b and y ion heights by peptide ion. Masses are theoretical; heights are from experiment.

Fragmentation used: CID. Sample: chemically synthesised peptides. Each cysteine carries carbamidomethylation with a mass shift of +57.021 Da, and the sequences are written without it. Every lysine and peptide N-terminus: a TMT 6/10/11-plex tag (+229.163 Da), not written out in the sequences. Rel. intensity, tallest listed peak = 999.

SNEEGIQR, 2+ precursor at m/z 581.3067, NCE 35
175.119 166 y1+
303.178 61 y2+
317.202 106 b1+
416.262 61 y3+
431.245 106 b2+
473.283 999 y4+
560.288 787 b3+
602.326 545 y5+
689.330 923 b4+
731.368 106 y6+
746.352 439 b5+
845.411 166 y7+
859.436 651 b6+
987.494 560 b7+

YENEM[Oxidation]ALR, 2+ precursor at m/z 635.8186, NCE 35
253.641 20 y4++
288.203 70 y2+
359.240 80 y3+
393.234 280 b1+
506.276 629 y4+
522.276 859 b2+
749.361 490 y6+
765.362 999 b4+
878.404 330 y7+
912.397 200 b5+
983.434 400 b6+
1096.518 629 b7+

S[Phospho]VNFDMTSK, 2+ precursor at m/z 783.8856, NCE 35
376.276 140 y1+
397.169 110 b1+
463.308 170 y2+
496.237 10 b2+
564.355 150 y3+
610.280 110 b3+
695.396 999 y4+
757.348 170 b4+
810.423 240 y5+
872.375 440 b5+
957.491 170 y6+
1003.416 60 b6+
1071.534 270 y7+
1170.603 210 y8+
1191.495 30 b8+

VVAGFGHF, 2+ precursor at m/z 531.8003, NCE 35
303.145 90 y2+
329.239 30 b1+
360.167 60 y3+
428.307 40 b2+
449.261 999 b7++
499.344 50 b3+
507.235 30 y4+
556.366 90 b4+
564.257 30 y5+
635.294 20 y6+
703.434 210 b5+
734.362 40 y7+
760.456 779 b6+
897.514 10 b7+

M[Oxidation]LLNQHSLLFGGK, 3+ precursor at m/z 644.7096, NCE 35
376.276 74 y1+
377.206 21 b1+
432.281 11 y6++
433.297 263 y2+
490.290 999 b2+
491.771 421 b6++
535.287 988 b7++
544.327 63 y8++
591.829 683 b8++
603.374 63 b3+
608.356 32 y9++
637.387 904 y4+
648.371 389 b9++
665.377 11 y10++
717.417 53 b4+
721.905 725 b10++
750.471 810 y5+
778.462 53 y12++
845.475 210 b5+
863.555 231 y6+
950.587 179 y7+
982.534 32 b6+

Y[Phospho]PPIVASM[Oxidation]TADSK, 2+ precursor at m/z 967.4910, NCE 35
376.276 160 y1+
463.308 609 y2+
473.200 999 b1+
492.747 40 y7++
570.253 40 b2+
577.800 10 y9++
578.335 70 y3+
634.342 10 y10++
649.372 70 y4+
667.305 20 b3+
682.868 20 y11++
731.395 380 y12++
750.419 110 y5+
780.389 290 b4+
879.458 320 b5+
897.455 120 y6+
950.495 529 b6+
984.487 100 y7+
1037.527 50 b7+
1055.524 160 y8+
1154.592 260 y9+
1184.562 30 b8+
1267.677 40 y10+
1356.647 20 b10+
1364.729 80 y11+
1461.782 699 y12+
1471.674 360 b11+
1558.706 30 b12+

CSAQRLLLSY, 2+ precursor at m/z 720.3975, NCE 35
269.113 60 y2+
382.197 10 y3+
390.201 110 b1+
416.718 190 b5++
446.766 10 y7++
473.261 160 b6++
477.233 90 b2+
495.281 30 y4+
529.803 559 b7++
548.270 130 b3+
586.345 480 b8++
608.365 90 y5+
629.861 999 b9++
676.329 120 b4+
764.466 60 y6+
832.430 30 b5+
892.525 40 y7+
945.514 50 b6+
963.562 80 y8+
1050.594 160 y9+
1058.598 90 b7+
1171.682 40 b8+